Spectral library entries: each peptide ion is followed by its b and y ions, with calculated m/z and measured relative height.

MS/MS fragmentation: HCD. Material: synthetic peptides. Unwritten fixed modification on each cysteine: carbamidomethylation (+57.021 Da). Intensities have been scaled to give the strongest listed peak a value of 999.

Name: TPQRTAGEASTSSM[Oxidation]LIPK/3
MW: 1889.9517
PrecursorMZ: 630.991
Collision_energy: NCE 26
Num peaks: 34
147.113 71 y(1)
199.108 19 b(2)
244.166 999 y(2)
328.180 20 b(6)^2
356.690 19 b(7)^2
357.250 106 y(3)
396.220 26 y(7)^2
421.212 335 b(8)^2
446.744 94 y(8)^2
456.730 511 b(9)^2
470.334 20 y(4)
483.267 25 b(4)
490.260 25 y(9)^2
500.246 226 b(10)^2
550.770 22 b(11)^2
594.286 18 b(12)^2
617.369 48 y(5)
655.352 63 b(6)
704.401 178 y(6)
711.320 118 b(14)^2
712.374 54 b(7)
767.862 338 b(15)^2
782.904 65 y(15)^2
791.433 381 y(7)
824.404 307 b(16)^2
841.416 214 b(8)
846.933 73 y(16)^2
892.481 281 y(8)
895.459 20 y(17)^2
912.453 214 b(9)
979.513 264 y(9)
999.485 99 b(10)
1050.550 65 y(10)
1100.533 24 b(11)

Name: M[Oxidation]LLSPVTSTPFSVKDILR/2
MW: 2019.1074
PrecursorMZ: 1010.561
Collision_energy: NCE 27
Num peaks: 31
175.119 50 y(1)
261.127 418 b(2)
288.203 48 y(2)
374.211 466 b(3)
401.287 90 y(3)
461.243 346 b(4)
516.314 58 y(4)
558.296 12 b(5)
644.409 90 y(5)
657.364 65 b(6)
682.383 49 y(12)^2
743.477 21 y(6)
758.412 53 b(7)
780.443 625 y(14)^2
823.959 497 y(15)^2
830.509 51 y(7)
845.444 29 b(8)
880.501 221 y(16)^2
937.043 26 y(17)^2
946.491 52 b(9)
977.578 19 y(8)
1074.631 493 y(9)
1175.678 155 y(10)
1262.710 271 y(11)
1363.758 336 y(12)
1462.826 40 y(13)
1559.879 999 y(14)
1619.835 25 b(15)
1646.911 381 y(15)
1759.995 75 y(16)
1846.003 21 b(17)

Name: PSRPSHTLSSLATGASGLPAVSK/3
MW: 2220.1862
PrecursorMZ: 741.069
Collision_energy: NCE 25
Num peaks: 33
147.113 53 y(1)
185.092 51 b(2)
234.145 156 y(2)
341.193 41 b(3)
382.196 111 b(7)^2
438.738 116 b(8)^2
482.254 128 b(9)^2
501.303 395 y(5)
525.770 220 b(10)^2
582.312 383 b(11)^2
617.831 999 b(12)^2
668.354 613 b(13)^2
671.409 215 y(7)
696.865 246 b(14)^2
732.384 527 b(15)^2
758.441 320 y(8)
763.385 44 b(7)
775.900 281 b(16)^2
804.410 135 b(17)^2
829.478 219 y(9)
860.952 211 b(18)^2
876.469 50 b(8)
886.499 543 y(10)
944.997 96 b(20)^2
963.501 49 b(9)
987.547 560 y(11)
994.532 109 b(21)^2
1038.048 51 b(22)^2
1058.584 385 y(12)
1163.617 55 b(11)
1171.668 71 y(13)
1258.700 42 y(14)
1345.732 109 y(15)

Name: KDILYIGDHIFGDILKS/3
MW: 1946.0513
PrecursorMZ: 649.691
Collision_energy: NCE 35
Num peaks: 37
106.050 16 y(1)
234.145 508 y(2)
244.129 206 b(2)
347.229 80 y(3)
357.213 208 b(3)
460.313 46 y(4)
470.297 131 b(4)
515.290 23 y(9)^2
528.280 454 b(9)^2
575.340 11 y(5)
584.822 151 b(10)^2
601.314 35 y(11)^2
632.361 55 y(6)
633.361 137 b(5)
657.856 50 y(12)^2
658.356 104 b(11)^2
686.867 45 b(12)^2
739.388 59 y(13)^2
744.380 999 b(13)^2
746.445 102 b(6)
779.430 187 y(7)
795.930 56 y(14)^2
800.922 143 b(14)^2
803.466 17 b(7)
852.472 27 y(15)^2
857.464 27 b(15)^2
892.514 66 y(8)
909.985 38 y(16)^2
918.493 174 b(8)
1029.573 18 y(9)
1055.552 128 b(9)
1168.636 37 b(10)
1201.621 58 y(11)
1314.705 18 y(12)
1315.704 12 b(11)
1477.769 11 y(13)
1487.753 22 b(13)

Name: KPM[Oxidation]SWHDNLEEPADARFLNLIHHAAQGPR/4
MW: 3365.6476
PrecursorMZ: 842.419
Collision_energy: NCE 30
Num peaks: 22
175.119 243 y(1)
226.155 154 b(2)
329.193 103 y(3)
368.696 799 y(7)^2
437.226 877 y(8)^2
449.697 151 b(7)^2
457.252 110 y(4)
506.719 464 b(8)^2
528.289 343 y(5)
563.261 146 b(9)^2
567.653 676 y(15)^3
599.326 952 y(6)
627.782 275 b(10)^2
662.026 345 y(18)^3
692.304 428 b(11)^2
736.385 999 y(7)
756.688 201 b(19)^3
850.976 374 y(15)^2
873.444 541 y(8)
907.792 179 y(24)^3
947.431 142 b(16)^2
992.535 733 y(18)^2